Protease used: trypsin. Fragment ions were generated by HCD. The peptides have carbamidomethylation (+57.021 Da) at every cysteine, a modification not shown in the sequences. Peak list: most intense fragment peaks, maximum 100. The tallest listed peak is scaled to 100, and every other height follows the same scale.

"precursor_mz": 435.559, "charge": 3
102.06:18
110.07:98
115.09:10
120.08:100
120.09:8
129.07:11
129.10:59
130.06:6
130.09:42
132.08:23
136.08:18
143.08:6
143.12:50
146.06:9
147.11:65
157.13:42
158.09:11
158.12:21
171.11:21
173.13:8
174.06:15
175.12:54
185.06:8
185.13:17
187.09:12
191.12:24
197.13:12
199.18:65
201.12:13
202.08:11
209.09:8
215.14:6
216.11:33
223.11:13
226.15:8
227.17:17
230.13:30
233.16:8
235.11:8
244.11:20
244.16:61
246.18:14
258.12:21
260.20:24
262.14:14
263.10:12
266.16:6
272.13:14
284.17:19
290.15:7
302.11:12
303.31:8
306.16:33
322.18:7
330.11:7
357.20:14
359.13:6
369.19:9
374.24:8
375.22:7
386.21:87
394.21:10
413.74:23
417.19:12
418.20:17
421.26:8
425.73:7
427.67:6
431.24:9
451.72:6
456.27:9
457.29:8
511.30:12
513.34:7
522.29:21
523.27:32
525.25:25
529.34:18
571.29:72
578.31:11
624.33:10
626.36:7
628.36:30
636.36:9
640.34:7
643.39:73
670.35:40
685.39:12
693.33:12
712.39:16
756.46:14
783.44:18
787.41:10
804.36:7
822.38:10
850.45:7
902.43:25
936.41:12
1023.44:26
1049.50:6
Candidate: LAAFDFEHNIK (confident, 99%)
Mods: none
Intensity explained: 28%
Order taken from the database: L1-A2
Fragment matches: 147.11 (y1) | 260.20 (y2) | 374.24 (y3) | 511.30 (y4) | 640.34 (y5) | 787.41 (y6) | 394.21 (y6++) | 902.43 (y7) | 451.72 (y7++) | 1049.50 (y8) | 525.25 (y8++) | 185.13 (b2) | 129.10 (y1-H2O) | 130.09 (y1-NH3) | 157.13 (a2) | 102.06 (E immonium) | 110.07 (H immonium) | 120.08 (F immonium)